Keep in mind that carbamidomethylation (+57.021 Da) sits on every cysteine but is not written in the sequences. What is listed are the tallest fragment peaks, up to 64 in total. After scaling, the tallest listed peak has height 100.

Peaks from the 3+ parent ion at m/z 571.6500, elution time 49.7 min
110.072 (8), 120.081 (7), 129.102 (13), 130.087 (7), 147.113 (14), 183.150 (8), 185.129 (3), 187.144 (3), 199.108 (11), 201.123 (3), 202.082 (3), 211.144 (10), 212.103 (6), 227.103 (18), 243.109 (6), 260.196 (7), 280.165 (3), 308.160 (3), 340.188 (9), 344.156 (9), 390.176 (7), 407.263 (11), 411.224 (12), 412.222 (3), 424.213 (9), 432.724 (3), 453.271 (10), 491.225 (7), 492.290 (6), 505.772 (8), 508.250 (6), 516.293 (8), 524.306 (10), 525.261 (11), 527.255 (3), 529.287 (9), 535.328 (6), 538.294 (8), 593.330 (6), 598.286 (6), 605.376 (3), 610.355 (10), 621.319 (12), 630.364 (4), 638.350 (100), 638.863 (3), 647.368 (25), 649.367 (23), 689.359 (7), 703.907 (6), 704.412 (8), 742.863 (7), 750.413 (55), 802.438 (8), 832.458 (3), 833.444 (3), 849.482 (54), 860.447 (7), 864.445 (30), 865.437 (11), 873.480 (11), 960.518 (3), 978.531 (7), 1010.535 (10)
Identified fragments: 147.113 is y1 +K, 260.196 is y2 +L, 407.263 is y3 +F, 535.328 is y4 +Q, 649.367 is y5 +N, 750.413 is y6 +T, 849.482 is y7 +V, 978.531 is y8 +E, 538.294 is y9++ +P, 211.144 is b2 +LP, 453.271 is b4 +LE, 524.306 is b5 +A, 638.350 is b6 +N, 864.445 is b8 +PE, 129.102 is y1-H2O, 130.087 is y1-NH3, 832.458 is y7-NH3, 960.518 is y8-H2O, 529.287 is y9-H2O++, 621.319 is b6-NH3, 183.150 is a2, 610.355 is a6, 199.108 is internal-PE-CO, 201.123 is internal-VT, 212.103 is internal-NP, 227.103 is internal-PE, 243.109 is internal-NQ, 340.188 is internal-PLE, 344.156 is internal-TNQ, 390.176 is internal-NQF, 411.224 is internal-PLEA, 491.225 is internal-TNQF, 120.081 is F immonium
Candidates:
- LPLEANPEVTNQFLK, 90%
Modifications: none
Molecular formula: C78H125N19O24
Calculated monoisotopic mass: 1711.9145 Da
Source protein: Ubiquitin carboxyl-terminal hydrolase isozyme L3 (UCHL3, P15374)
Location: 7-21
Observed mass: 1711.928 Da
Order not shown by the fragments: L1-P2, L3-E4

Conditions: Organism(s): Homo sapiens. The method of fragmentation was HCD.